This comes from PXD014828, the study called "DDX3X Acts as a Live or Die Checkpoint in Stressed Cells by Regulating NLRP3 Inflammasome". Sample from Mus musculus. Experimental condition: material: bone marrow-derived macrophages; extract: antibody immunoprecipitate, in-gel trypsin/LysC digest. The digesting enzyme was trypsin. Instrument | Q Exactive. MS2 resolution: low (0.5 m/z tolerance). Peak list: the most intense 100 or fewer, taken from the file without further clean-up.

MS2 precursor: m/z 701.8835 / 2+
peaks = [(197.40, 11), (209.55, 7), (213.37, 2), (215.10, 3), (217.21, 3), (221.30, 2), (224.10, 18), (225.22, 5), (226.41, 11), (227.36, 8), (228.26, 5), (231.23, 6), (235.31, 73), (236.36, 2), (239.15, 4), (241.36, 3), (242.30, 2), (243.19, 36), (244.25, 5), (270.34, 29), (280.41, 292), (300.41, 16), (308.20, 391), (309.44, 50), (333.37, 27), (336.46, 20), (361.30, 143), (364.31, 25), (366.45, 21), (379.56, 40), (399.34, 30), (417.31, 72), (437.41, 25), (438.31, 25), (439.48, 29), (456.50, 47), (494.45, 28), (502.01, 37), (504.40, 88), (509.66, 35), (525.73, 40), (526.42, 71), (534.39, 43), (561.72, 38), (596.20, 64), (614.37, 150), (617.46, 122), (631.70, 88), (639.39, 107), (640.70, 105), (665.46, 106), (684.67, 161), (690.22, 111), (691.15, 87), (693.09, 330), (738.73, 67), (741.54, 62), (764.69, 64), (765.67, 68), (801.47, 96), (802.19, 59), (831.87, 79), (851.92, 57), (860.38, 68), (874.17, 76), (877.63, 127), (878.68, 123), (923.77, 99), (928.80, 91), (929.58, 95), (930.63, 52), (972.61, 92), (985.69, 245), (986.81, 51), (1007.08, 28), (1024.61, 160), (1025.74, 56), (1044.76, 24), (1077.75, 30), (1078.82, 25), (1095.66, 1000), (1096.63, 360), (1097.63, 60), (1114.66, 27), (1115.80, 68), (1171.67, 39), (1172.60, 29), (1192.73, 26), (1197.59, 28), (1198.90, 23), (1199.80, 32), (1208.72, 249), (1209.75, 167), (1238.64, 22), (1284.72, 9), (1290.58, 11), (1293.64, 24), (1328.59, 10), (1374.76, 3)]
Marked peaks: 526.42 is y4, 639.39 is y5, 1095.66 is y10, 1208.72 is y11, 308.20 is b2, 665.46 is b6, 877.63 is b8, 1171.67 is b10, 361.30 is b3-18 or y3-18, 1024.61 is y9 or b9, 693.09 is precursor-18^2, 1096.63 is y10+i, 1172.60 is b10+i, 1209.75 is y11+i
Best hit: H[+57.0215]IATNAVLFFGR (0.60); alternatively [+57.0215]-HIATNAVLFFGR (0.30)
The peaks do not settle the modification site.
Protein: Ovalbumin (SERPINB14, P01012); Protein positions: 371-382; Protein's organism: Gallus gallus